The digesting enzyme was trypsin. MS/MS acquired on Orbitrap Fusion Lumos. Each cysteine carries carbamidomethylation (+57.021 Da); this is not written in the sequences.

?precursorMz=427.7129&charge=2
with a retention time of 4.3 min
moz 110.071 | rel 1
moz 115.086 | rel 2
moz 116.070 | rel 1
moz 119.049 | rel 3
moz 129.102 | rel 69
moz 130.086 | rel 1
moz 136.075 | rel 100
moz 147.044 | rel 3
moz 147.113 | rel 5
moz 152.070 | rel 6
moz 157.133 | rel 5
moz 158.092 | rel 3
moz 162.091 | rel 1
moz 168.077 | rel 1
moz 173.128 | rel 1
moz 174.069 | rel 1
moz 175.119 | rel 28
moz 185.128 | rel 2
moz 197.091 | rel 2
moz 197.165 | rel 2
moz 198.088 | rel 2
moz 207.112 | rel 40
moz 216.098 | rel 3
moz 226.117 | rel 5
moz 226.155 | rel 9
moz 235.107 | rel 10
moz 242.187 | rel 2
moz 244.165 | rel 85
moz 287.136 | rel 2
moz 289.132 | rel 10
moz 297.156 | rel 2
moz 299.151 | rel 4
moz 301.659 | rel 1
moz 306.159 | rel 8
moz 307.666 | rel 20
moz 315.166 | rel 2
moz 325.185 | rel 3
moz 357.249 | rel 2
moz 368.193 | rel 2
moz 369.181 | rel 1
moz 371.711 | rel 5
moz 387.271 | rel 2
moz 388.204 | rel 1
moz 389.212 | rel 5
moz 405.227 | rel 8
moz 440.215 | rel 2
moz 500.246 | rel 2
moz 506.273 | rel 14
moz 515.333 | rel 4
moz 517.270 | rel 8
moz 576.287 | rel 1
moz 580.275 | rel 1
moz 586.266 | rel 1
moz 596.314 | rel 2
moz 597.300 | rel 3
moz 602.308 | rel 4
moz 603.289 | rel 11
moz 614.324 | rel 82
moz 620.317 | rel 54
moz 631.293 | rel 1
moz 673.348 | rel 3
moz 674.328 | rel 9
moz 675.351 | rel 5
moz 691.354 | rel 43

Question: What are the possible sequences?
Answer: YANTVMR
How sure: very high, 99%

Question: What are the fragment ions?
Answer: 136.075 is imm(Y), 620.317 is y5, 691.354 is y6, 207.112 is a2, 175.119 is y1, 506.273 is y4, 603.289 is y5-NH3, 235.107 is b2, 289.132 is y2-NH3, 674.328 is y6-NH3, 405.227 is y3, 306.159 is y2, 602.308 is y5-H2O, 216.098 is int NT, 158.092 is y1-NH3, 673.348 is y6-H2O, 315.166 is int NTV, 297.156 is int NTV-H2O, 287.136 is int ANT, 198.088 is int NT-H2O, 388.204 is y3-NH3, 301.659 is y5-H2O++

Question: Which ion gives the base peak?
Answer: The m/z 136.075 peak is imm(Y), meaning the immonium ion of tyrosine.

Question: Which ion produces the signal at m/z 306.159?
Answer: The signal at m/z 306.159 corresponds to y2, namely the last 2 residues (MR), charge 1+.